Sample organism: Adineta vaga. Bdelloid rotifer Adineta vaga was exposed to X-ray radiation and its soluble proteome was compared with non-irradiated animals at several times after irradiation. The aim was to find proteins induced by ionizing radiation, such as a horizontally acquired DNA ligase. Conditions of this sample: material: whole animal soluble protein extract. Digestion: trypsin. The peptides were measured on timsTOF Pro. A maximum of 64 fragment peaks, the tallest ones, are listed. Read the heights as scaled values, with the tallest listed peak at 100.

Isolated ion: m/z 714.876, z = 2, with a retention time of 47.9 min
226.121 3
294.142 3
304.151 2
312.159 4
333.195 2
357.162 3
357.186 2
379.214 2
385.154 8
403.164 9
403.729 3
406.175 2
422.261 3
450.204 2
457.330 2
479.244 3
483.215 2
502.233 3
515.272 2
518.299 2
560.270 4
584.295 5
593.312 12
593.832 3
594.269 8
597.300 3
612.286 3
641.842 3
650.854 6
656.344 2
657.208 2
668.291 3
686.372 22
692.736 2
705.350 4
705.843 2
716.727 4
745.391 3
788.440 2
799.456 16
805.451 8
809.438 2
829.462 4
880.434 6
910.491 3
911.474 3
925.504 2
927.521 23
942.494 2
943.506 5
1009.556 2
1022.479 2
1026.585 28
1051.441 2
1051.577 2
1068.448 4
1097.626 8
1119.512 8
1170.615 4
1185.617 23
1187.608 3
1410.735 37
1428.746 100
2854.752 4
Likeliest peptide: ELC(cam)VQIHQVFR
Match probability: 99%
Other contenders: nothing close
Elemental formula: C63H101N19O17S; Monoisotopic mass: 1427.7344 Da; Share of listed intensity explained: 49%; Cleavages seen: 5 of 10; Neutral mass: 1427.737 Da; Residues the ladder does not order: E1-C3, Q8-R11
Peak assignments:
ion	m/z
b3-H2O	385.154
b3	403.164
b4	502.233
b5-H2O	612.286
y10-NH3 2+	641.842
y5	686.372
y6	799.456
b7	880.434
y7-NH3	910.491
y7	927.521
y8-NH3	1009.556
y8	1026.585
parent	1428.746